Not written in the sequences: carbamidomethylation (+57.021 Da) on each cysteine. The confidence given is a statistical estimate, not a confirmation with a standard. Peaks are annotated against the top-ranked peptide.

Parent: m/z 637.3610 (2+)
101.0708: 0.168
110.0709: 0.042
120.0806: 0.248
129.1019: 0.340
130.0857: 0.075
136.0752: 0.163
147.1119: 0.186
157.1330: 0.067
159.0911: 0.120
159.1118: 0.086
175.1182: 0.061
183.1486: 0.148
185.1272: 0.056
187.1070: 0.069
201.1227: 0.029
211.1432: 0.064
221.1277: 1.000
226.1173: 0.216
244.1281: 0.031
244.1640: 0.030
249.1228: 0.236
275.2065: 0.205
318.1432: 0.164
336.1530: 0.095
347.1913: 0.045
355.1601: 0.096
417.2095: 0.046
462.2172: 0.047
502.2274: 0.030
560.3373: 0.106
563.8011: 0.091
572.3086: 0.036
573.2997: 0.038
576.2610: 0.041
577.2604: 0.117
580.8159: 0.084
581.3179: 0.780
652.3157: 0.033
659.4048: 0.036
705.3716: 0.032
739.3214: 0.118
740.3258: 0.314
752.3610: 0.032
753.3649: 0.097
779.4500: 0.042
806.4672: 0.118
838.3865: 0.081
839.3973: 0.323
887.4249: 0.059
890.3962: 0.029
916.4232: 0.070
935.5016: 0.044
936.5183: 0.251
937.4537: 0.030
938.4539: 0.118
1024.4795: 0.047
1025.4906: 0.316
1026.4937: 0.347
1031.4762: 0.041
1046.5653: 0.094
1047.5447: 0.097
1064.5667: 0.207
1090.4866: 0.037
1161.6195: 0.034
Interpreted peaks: 147.1119 -> y1 +K, 275.2065 -> y2 +K, 560.3373 -> y5 +GLD, 659.4048 -> y6 +V, 806.4672 -> y7 +F, 580.8159 -> y10 2+ +PQE, 211.1432 -> b2 +LP, 129.1019 -> y1-H2O, 130.0857 -> y1-NH3, 572.3086 -> y10-NH3 2+, 183.1486 -> a2, 101.0708 -> imm. Q, 120.0806 -> imm. F
Interpretation: LPQEFVGLDKK 98%
Modified residues: none | Molecular formula: C59H96N14O17 | Monoisotopic mass: 1272.7078 Da | Backbone bonds with an ion: 7 of 10 | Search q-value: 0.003 | From protein: Threonine synthase (SMACR_08873, A0A8S8ZFR0) | Protein positions: 511-521 | Protein's organism: Sordaria macrospora | Measured neutral mass: 1272.707 Da | Termini: one end was not made by the enzyme | Order not fixed by the main ion series: Q3-E4, G7-D9

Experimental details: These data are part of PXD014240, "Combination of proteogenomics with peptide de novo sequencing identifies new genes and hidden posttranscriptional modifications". Sample species: Sordaria macrospora. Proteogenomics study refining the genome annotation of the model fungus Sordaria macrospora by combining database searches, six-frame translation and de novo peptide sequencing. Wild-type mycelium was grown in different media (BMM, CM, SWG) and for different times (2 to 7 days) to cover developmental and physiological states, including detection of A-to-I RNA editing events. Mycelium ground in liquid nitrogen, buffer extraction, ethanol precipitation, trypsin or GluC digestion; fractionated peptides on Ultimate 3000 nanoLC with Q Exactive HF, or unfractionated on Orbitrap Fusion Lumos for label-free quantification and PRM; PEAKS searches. Sample details: strain: R19027 (wild type); genotype: wild type; genome: PRJNA391581; material: mycelium; time: 7 days; medium: BMM liquid medium; method: trypsin digestion, pH 8. enzyme=trypsin.